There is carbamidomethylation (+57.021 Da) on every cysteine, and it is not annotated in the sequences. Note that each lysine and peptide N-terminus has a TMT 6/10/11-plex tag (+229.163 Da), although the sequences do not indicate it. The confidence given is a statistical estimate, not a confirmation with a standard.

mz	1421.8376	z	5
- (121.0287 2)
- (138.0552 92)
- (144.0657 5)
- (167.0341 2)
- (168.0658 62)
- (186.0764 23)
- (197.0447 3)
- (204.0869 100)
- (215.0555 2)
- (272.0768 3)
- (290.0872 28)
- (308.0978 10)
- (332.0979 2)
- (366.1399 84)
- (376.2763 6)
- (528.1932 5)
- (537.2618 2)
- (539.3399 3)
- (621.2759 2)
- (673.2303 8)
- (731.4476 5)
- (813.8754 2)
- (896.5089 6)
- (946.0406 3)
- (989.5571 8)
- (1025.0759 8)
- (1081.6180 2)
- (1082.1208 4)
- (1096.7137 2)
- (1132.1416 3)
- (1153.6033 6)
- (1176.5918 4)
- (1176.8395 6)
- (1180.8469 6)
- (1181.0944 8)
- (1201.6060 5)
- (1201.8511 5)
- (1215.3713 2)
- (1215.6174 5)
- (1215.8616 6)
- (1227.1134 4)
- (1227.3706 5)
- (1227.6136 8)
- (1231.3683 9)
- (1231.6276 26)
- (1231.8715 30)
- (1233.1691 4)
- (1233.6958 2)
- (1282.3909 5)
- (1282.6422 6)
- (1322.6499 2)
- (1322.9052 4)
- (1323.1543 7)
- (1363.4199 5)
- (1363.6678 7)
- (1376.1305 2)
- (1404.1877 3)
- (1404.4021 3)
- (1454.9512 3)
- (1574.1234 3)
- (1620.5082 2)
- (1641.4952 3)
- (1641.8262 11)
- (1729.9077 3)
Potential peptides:
1. EM(+15.99)DIVFHEHQDNGTQDDSLTLASVNTDFAFSLYKK, glycosylated (about 2385 Da of glycan, composition uncertain), taking the precursor as the M+1 isotope peak 90%
Neutral mass: 7104.152 Da
Ions assigned: 376.2763 y1 | 1096.7137 y5 | 731.4476 y8²⁺ | 896.5089 y11²⁺ | 946.0406 y12²⁺ | 989.5571 y13²⁺ | 1025.0759 y14²⁺ | 1081.6180 y15²⁺ | 1132.1416 y16²⁺ | 1201.6060 y28³⁺ | 621.2759 b3 | 813.8754 b11²⁺ | 138.0552 ox HexNAc fragment | 144.0657 ox HexNAc fragment | 168.0658 ox HexNAc-2H2O | 186.0764 ox HexNAc-H2O | 204.0869 ox HexNAc | 366.1399 ox HexHexNAc | 528.1932 ox Hex2HexNAc | 1231.3683 Y1⁴⁺ | 1322.6499 Y3⁴⁺ | 1641.4952 Y1³⁺ | 1082.1208 y15²⁺ M+1 | 1231.6276 Y1⁴⁺ M+1 | 1231.8715 Y1⁴⁺ M+2 | 1322.9052 Y3⁴⁺ M+1 | 1323.1543 Y3⁴⁺ M+2 | 1641.8262 Y1³⁺ M+1

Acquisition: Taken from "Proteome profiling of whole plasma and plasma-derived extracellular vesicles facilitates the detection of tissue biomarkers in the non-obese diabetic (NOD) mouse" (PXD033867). The sample is from Mus musculus. Sample conditions: strain: NOD; fraction: HiRIEF fraction 02. Digestion enzyme: trypsin. The instrument was Q Exactive HF, and the fragmentation method was HCD.